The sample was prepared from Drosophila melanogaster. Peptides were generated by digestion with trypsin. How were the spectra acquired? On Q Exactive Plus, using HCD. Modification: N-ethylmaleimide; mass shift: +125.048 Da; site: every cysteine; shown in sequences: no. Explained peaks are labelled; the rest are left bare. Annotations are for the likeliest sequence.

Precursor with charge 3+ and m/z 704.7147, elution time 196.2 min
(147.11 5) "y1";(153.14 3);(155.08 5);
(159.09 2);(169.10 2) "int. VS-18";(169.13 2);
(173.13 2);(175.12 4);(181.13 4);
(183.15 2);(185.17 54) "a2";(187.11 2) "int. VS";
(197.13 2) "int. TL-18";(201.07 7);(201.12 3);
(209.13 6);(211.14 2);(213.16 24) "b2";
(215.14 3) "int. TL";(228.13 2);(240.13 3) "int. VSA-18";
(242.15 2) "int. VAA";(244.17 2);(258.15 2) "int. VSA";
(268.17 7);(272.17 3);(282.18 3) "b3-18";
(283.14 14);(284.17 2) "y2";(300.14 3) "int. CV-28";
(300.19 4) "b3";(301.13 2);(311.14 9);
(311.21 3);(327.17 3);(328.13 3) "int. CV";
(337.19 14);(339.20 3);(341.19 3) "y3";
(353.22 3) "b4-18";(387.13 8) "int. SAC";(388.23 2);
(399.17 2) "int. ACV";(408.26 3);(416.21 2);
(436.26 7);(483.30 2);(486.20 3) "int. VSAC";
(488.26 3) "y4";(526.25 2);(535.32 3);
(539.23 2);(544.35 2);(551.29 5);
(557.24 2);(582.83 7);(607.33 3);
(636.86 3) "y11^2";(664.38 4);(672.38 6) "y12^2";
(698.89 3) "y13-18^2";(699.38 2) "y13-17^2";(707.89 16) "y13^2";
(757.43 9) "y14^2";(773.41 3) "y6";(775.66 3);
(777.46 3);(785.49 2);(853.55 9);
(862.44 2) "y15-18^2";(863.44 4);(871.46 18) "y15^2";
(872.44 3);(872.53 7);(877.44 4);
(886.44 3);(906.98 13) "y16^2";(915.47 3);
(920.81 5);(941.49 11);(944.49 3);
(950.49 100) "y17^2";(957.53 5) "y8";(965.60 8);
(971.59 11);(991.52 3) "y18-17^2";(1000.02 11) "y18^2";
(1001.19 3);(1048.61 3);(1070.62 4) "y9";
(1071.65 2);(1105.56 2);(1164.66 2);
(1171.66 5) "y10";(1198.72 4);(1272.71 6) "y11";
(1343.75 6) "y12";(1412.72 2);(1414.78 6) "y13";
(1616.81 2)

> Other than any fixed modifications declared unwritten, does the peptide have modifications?
No, there is none to report.

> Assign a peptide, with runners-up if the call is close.
* IVSACVAATTLALREFGHK - very high